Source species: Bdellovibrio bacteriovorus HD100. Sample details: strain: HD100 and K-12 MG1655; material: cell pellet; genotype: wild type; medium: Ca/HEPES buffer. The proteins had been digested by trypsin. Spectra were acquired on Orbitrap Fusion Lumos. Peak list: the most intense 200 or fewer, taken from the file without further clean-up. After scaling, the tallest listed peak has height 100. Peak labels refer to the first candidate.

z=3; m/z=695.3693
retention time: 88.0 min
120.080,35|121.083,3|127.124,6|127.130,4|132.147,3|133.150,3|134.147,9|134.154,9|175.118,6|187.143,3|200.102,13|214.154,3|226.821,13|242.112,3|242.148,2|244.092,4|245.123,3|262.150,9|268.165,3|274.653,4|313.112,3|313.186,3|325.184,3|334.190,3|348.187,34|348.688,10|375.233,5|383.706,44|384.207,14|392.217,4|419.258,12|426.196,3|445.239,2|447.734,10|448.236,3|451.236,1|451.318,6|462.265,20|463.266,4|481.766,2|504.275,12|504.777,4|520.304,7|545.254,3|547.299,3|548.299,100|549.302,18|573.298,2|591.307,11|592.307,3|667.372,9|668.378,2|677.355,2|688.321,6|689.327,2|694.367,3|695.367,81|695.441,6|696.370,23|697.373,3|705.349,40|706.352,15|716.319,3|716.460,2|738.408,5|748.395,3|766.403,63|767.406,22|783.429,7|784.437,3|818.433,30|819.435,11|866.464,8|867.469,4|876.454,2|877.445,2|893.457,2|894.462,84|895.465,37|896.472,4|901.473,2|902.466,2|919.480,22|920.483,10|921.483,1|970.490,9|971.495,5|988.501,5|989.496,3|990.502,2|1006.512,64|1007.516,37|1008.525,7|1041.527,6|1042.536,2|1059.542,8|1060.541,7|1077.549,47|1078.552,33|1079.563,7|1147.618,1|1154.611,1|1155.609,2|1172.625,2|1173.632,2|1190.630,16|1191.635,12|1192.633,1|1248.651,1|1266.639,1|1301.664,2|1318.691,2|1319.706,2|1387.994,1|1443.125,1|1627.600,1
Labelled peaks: 175.118 (y1); 262.150 (y2); 375.233 (y3); 462.265 (y4); 591.307 (y5); 705.349 (y6); 818.433 (y7); 919.480 (y8); 1006.512 (y9); 1077.549 (y10); 1190.630 (y11); 1318.691 (y12); 419.258 (b1); 548.299 (b2); 766.403 (b4); 894.462 (b5); 245.123 (y2-NH3); 445.239 (y4-NH3); 573.298 (y5-H2O); 688.321 (y6-NH3); 901.473 (y8-H2O); 451.236 (y8-H2O^2+); 988.501 (y9-H2O); 1059.542 (y10-H2O); 1172.625 (y11-H2O); 1301.664 (y12-NH3); 677.355 (b3-H2O); 748.395 (b4-H2O); 876.454 (b5-H2O); 1248.651 (b9-H2O); 520.304 (a2); 667.372 (a3); 738.408 (a4); 866.464 (a5); 695.367 (prec^3+); 200.102 (AQ internal); 214.154 (QL-CO internal); 242.148 (QL internal); 244.092 (NE internal); 313.186 (AQL internal); 120.080 (imm(F)); 127.124 (reporter ion); 127.130 (reporter ion); 132.147 (reporter ion); 133.150 (reporter ion); 134.147 (reporter ion); 134.154 (reporter ion); 121.083 (imm(F) M+1); 463.266 (y4 M+1); 549.302 (b2 M+1); 592.307 (y5 M+1); 668.378 (a3 M+1); 689.327 (y6-NH3 M+1); 706.352 (y6 M+1); 767.406 (b4 M+1); 819.435 (y7 M+1); 867.469 (a5 M+1); 895.465 (b5 M+1); 896.472 (b5 M+2); 920.483 (y8 M+1); 921.483 (y8 M+2); 989.496 (y9-H2O M+1); 990.502 (y9-H2O M+2); 1007.516 (y9 M+1); 1008.525 (y9 M+2); 1060.541 (y10-H2O M+1); 1078.552 (y10 M+1); 1079.563 (y10 M+2); 1173.632 (y11-H2O M+1); 1191.635 (y11 M+1); 1192.633 (y11 M+2); 1319.706 (y12 M+1)
Ranking: {"[+304.2071]-NEFAQLASTINESLSR": "99%"}
Mods: a TMTpro tag on the N-terminus | Matched intensity: 79% | Bonds covered: 14 of 15 | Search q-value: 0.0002 | Protein: Transcriptional regulatory protein (Bd0446, Q6MQL9) | Measured neutral mass: 2083.086 Da